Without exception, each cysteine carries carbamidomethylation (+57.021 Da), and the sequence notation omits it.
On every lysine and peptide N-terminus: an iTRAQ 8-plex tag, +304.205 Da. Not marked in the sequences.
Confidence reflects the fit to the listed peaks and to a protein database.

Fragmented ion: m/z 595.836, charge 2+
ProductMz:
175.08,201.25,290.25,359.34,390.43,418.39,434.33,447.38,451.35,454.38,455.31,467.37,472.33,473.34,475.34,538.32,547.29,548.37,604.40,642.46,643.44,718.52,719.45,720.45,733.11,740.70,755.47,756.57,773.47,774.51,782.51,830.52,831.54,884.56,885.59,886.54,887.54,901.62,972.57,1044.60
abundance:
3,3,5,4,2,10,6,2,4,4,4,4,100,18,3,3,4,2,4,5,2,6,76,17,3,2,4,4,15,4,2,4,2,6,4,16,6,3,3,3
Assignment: LGEDPLSR [95%]
Molecular formula: C44[13C]7H87N14[15N]O17; Theoretical neutral mass: 1189.6610 Da; Observed mass: 1189.657 Da
Peak assignments: 175.08 -> y1 | 390.43 -> a1 | 418.39 -> b1 | 447.38 -> a2 | 454.38 -> y4-18 | 455.31 -> y4-17 | 472.33 -> y4 | 473.34 -> y4 M+1 | 475.34 -> b2 | 604.40 -> b3 | 719.45 -> b4 | 720.45 -> b4 M+1 | 755.47 -> y7-18 | 773.47 -> y7 | 774.51 -> y7 M+1 | 901.62 -> a6

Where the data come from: In terms of species, the sample is from Rattus rattus. Conditions of this sample: material: INS-1E insulinoma cells; strain: INS-1E. Digestion: trypsin. Instrument used: LTQ Orbitrap Velos. Fragmentation used: CID. Fragment masses are of low resolution, good to about 0.5 m/z.